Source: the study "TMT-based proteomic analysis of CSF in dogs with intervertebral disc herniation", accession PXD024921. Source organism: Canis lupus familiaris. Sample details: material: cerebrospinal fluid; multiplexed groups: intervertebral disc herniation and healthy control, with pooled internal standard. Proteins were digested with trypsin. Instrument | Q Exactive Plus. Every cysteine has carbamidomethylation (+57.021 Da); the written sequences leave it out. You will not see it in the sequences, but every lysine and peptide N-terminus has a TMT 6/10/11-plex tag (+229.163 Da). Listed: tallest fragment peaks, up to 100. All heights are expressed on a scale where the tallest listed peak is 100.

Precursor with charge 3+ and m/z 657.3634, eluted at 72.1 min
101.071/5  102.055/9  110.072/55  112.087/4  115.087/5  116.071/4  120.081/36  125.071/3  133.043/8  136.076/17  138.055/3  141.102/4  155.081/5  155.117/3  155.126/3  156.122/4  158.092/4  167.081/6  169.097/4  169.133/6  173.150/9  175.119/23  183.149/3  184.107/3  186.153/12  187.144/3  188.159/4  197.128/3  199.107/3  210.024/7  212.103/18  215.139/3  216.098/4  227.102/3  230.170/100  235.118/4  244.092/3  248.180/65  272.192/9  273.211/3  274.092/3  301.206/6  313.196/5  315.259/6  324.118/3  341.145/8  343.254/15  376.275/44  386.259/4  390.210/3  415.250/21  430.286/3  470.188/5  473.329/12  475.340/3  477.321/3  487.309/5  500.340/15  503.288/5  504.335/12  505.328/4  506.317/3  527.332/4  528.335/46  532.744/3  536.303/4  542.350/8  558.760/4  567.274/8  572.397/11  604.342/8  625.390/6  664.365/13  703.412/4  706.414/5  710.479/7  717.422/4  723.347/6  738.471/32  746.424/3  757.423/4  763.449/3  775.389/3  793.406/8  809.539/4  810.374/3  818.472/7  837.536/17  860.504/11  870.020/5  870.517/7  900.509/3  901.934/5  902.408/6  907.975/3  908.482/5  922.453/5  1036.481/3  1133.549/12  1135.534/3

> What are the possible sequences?
ANIPLVPNEECQK - secure

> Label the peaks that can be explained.
y1 (376.275), y2 (504.335), y3 (664.365), y4 (793.406), y5 (922.453), y6 (1036.481), y7 (1133.549), y7++ (567.274), b1 (301.206), b2 (415.250), b3 (528.335), b4 (625.390), b5 (738.471), b6 (837.536), y2-NH3 (487.309), y4-H2O (775.389), y7-NH3++ (558.760), a1 (273.211), a3 (500.340), a5 (710.479), a6 (809.539), int. PNE (341.145), int. PNEE (470.188), Q immonium (101.071), E immonium (102.055), C(cam) immonium (133.043), cleaved tag (230.170)

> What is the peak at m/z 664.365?
Assignment for m/z 664.365: y3, i.e. the last 3 residues (CQK), charge 1+.

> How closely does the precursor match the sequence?
The m/z should be 657.3642 in theory, so the error is -1.3 ppm.